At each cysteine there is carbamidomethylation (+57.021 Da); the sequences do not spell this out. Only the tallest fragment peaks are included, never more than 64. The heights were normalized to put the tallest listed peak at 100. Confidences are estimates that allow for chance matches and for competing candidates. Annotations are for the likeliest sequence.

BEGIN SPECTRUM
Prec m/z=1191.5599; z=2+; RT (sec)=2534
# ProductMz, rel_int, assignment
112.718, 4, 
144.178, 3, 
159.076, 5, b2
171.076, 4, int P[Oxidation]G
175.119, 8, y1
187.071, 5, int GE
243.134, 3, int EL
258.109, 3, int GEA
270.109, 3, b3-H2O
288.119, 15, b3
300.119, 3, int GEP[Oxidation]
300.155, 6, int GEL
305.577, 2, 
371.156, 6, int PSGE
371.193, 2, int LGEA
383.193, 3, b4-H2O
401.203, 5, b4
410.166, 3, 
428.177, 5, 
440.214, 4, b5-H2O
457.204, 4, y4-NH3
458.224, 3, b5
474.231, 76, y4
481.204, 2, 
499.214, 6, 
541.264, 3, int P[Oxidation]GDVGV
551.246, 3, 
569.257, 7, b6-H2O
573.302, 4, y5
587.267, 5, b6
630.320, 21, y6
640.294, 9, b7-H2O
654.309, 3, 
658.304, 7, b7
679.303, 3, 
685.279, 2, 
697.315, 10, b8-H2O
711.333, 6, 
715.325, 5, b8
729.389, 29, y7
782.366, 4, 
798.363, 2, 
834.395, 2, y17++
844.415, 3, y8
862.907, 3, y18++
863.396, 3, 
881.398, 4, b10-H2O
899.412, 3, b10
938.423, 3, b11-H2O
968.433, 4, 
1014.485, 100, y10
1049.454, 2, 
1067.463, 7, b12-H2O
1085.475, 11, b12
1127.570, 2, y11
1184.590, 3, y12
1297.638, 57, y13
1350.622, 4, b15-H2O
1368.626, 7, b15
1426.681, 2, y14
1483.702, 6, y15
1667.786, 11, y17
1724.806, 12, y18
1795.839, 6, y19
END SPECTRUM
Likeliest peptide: TGELGEAGPSGEP[Oxidation]GIP[Oxidation]GDVGVP[Oxidation]GER, moderate
Measured neutral mass: 2381.105 Da

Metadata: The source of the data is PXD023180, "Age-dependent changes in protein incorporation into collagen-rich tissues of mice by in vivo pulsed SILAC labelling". The material is from Mus musculus. Experimental condition: treatment: pulsed SILAC heavy lysine diet. The digestion used trypsin. Dissociation method: HCD.